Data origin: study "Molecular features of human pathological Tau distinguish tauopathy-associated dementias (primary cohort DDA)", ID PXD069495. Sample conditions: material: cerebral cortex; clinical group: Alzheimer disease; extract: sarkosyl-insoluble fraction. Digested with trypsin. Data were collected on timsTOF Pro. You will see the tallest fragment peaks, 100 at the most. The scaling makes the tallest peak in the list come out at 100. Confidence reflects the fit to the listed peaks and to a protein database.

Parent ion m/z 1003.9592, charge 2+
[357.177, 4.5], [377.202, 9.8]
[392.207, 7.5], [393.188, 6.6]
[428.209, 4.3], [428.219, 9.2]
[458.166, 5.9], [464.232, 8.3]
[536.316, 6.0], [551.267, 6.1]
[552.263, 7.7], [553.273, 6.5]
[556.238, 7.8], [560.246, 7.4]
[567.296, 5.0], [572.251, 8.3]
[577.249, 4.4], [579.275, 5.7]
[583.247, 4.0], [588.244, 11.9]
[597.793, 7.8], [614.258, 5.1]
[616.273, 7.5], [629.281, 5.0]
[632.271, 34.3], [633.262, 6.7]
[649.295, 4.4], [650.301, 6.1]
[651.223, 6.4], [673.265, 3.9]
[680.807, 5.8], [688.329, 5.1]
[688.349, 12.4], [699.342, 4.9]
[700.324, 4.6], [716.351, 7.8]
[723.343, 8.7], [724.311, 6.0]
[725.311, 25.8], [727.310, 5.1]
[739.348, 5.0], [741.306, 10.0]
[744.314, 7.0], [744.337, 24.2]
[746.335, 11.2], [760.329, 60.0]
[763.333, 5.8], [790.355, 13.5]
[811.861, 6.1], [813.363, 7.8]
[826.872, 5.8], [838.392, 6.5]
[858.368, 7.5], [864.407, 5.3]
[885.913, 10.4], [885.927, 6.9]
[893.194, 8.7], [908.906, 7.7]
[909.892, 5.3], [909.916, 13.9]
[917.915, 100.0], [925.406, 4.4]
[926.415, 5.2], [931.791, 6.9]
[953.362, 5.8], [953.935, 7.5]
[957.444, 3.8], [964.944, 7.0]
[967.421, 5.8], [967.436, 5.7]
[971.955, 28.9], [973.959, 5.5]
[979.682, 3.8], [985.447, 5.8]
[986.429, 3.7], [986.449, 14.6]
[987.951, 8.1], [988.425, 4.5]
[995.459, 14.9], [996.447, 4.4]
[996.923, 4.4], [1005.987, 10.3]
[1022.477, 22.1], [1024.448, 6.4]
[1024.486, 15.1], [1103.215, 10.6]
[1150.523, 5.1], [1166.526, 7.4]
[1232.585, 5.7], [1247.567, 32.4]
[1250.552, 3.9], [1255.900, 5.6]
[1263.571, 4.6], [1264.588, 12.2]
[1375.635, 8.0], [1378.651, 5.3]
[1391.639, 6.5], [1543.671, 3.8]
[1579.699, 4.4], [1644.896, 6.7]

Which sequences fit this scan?
TAPSAGM[Oxidation]QPQPSLC[Propionamide]SSAMR (confidence 0.99)

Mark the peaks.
[(357.18, "b4"), (377.20, "y3"), (428.22, "b5"), (464.23, "y4"), (551.27, "y5"), (588.24, "int. PSAGM[Oxidation]Q"), (614.26, "b7-H2O"), (632.27, "b7"), (688.33, "y12++"), (725.31, "y6"), (760.33, "b8"), (790.36, "y14++"), (838.39, "y7"), (885.91, "y17-CH4SO++"), (908.91, "y17-H2O++"), (917.92, "y17++"), (925.41, "y8"), (926.42, "y8 13C"), (957.44, "a10"), (967.44, "b10-H2O"), (971.96, "prec-CH4SO++"), (985.45, "b10"), (995.46, "prec-NH3++"), (1022.48, "y9"), (1150.52, "y10"), (1247.57, "y11"), (1264.59, "b13-H2O"), (1375.64, "y12"), (1543.67, "b15"), (1579.70, "y14")]

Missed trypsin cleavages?
Zero.